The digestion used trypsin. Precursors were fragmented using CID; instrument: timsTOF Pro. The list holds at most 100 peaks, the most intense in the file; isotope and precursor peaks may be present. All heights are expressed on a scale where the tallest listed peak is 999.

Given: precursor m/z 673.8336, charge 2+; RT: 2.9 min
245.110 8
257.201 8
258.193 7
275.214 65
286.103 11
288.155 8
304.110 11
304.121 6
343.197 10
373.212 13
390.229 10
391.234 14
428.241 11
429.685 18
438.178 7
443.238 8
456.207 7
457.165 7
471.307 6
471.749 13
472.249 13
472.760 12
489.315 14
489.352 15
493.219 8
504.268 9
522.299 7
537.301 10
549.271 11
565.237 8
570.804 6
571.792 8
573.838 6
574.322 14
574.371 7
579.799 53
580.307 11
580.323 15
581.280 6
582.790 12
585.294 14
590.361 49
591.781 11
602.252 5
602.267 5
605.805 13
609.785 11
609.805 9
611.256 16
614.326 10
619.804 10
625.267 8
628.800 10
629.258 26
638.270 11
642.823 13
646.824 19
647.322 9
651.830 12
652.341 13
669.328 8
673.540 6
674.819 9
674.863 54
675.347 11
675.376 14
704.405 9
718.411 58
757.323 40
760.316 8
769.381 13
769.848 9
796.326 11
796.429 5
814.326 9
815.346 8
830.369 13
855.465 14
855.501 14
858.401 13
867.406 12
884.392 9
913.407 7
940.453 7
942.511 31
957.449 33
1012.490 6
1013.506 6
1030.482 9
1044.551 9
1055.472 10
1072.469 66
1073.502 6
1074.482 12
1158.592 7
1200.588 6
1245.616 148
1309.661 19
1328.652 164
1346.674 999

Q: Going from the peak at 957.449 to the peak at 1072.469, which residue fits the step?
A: The difference is 115.020, which corresponds to aspartate (D), residue mass 115.027.

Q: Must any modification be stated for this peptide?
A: No reportable modification.

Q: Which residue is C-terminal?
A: Lysine, K.

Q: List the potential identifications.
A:
* TSDTSHQTVDKK [0.99]

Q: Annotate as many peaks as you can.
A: y2 (275.214), y3 (390.229), y4 (489.315), y5 (590.361), y6 (718.411), y7 (855.465), y7++ (428.241), y8 (942.511), y8++ (471.749), y10 (1158.592), y10++ (579.799), y11 (1245.616), b3 (304.110), b6 (629.258), b7 (757.323), b8++ (429.685), b9 (957.449), b10 (1072.469), y2-H2O (257.201), y3-NH3 (373.212), b3-H2O (286.103), b6-H2O (611.256), b11-H2O++ (591.781), int. VDK (343.197), y8++ isotope (472.249)

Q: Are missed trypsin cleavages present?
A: The sequence shows 1: after K11.

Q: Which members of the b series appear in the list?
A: b3, b6, b7, b8, b9 and b10.